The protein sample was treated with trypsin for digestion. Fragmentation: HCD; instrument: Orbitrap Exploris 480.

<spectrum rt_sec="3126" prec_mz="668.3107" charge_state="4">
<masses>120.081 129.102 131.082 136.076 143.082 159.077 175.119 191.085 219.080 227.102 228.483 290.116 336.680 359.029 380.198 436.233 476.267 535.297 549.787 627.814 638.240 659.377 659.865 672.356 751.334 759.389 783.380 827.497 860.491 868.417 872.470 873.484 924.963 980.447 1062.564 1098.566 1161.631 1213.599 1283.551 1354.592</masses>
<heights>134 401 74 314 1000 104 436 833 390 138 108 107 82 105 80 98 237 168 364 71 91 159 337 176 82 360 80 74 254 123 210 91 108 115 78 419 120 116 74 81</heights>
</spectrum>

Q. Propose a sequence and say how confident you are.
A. SMASSETQLGNHDVDPEISHVNFR
Match probability: 0.99

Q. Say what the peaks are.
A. 191.085 [a2+] | 175.119 [y1+] | 1098.566 [y9+] | 219.080 [b2+] | 549.787 [y9++] | 759.389 [y6+] | 872.470 [y7+] | 672.356 [y5+] | 535.297 [y4+] | 227.102 [int(PE)] | 120.081 [imm F] | 868.417 [y15++] | 1213.599 [y10+] | 924.963 [y16++] | 290.116 [b3+] | 159.077 [int(AS)] | 436.233 [y3+] | 336.680 [y5++] | 380.198 [y6++] | 131.082 [int(AS-CO)]

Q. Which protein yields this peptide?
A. Zinc finger and SCAN domain-containing protein 5A (ZSCAN5A, Q9BUG6), residues 25 to 48.

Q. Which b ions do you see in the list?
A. b2 and b3.

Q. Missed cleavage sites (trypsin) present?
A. No missed sites.

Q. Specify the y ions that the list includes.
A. y1, y3, y4, y5, y6, y7, y9, y10, y15 and y16.